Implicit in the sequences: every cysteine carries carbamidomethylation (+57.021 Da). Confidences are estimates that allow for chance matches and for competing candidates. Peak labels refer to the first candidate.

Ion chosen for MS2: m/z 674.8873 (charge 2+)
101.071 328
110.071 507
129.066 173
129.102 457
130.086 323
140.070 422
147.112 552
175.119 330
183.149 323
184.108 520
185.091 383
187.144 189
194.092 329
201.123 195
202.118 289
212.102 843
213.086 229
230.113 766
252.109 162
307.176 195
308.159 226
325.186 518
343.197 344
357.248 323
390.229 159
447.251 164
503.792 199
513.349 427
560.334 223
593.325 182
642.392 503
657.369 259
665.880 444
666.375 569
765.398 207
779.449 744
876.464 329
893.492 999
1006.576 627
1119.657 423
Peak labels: 101.07 (a1) | 110.07 (H immonium) | 129.10 (y1-18) | 130.09 (y1-17) | 147.11 (y1) | 202.12 (a2) | 212.10 (b2-18) | 213.09 (b2-17) | 230.11 (b2) | 252.11 (NH internal) | 325.19 (b3-18) | 343.20 (b3) | 357.25 (y3) | 390.23 (y6(2+)) | 447.25 (y7(2+)) | 503.79 (y8(2+)) | 513.35 (y4) | 560.33 (y9(2+)) | 593.33 (b10-17(2+)) | 642.39 (y5) | 665.88 (parent-18(2+)) | 666.38 (parent-17(2+)) | 779.45 (y6) | 876.46 (y7-17) | 893.49 (y7) | 1006.58 (y8) | 1119.66 (y9)
Interpretation: QTLLNHERPIK [firm, 99%]
Molecular formula: C59H101N19O17
Theoretical neutral mass: 1347.7623 Da
Share of listed intensity explained: 76%
Bond coverage: 8 of 10
Taxon: Rattus norvegicus
Observed mass: 1347.760 Da
Order taken from the database: Q1-T2, P9-I10

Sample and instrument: Sampled organism(s): Rattus norvegicus. Experimental condition: method: nanoLC-MS/MS, data-dependent acquisition, label-free. The peptides come from proteins digested with trypsin.